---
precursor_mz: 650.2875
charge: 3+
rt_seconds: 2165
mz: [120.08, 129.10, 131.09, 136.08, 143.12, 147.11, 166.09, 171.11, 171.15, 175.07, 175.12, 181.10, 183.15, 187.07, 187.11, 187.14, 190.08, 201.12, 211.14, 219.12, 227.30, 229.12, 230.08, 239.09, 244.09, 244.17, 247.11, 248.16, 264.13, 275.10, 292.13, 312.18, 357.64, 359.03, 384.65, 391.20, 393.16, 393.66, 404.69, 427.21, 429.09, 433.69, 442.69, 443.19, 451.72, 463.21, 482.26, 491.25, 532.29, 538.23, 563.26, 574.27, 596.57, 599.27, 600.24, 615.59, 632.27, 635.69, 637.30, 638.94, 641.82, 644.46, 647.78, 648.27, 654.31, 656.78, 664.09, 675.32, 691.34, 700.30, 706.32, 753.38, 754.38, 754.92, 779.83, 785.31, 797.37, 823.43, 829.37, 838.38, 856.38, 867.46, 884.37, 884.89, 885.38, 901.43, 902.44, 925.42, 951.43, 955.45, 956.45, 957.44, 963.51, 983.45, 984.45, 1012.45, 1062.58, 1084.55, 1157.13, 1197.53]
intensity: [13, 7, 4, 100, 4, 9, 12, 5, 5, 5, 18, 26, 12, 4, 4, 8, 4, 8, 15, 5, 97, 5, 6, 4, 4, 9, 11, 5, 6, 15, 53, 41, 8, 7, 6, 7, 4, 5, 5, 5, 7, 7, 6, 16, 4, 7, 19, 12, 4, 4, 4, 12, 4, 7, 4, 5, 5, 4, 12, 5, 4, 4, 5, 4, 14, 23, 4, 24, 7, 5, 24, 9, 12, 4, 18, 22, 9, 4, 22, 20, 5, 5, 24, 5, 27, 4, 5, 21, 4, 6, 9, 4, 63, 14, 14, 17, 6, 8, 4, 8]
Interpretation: YQVM(ox)VN(deam)GQSSYTFDHR
Probability correct: 0.99
PTMs: oxidation on M4 and deamidation on N6
Elemental formula: C84H121N23O29S
Monoisotopic mass: 1947.8421 Da
Error: -0.7 ppm
Intensity explained: 43%
Backbone bonds with an ion: 13 of 15
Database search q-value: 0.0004
Protein match: Galectin-10 (CLC, Q05315)
Position in protein: 100-115
Observed mass: 1947.841 Da
Residues the ladder does not order: Y1-Q2, G7-Q8
Peaks accounted for:
F immonium: 120.08
Y immonium: 136.08
int SS: 175.07
y1: 175.12
int VM(ox)-CO: 219.12
int VM(ox): 247.11
a2: 264.13
b2-NH3: 275.10
b2: 292.13
y2: 312.18
b3: 391.20
y3: 427.21
y7^2: 463.21
b4: 538.23
y4: 574.27
y10^2: 599.27
b5: 637.30
y11-H2O^2: 647.78
y11-NH3^2: 648.27
y11^2: 656.78
y5: 675.32
y12^2: 706.32
y13^2: 779.83
y14-CH4SO^2: 797.37
y14^2: 829.37
y6: 838.38
y15-NH3^2: 884.89
y7: 925.42
y8: 1012.45
y10: 1197.53

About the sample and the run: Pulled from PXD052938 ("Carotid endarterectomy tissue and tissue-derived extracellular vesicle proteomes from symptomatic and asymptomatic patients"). Sample from Homo sapiens. Digestion was done with trypsin. The spectra come from Orbitrap Exploris 480, and fragmentation was by HCD.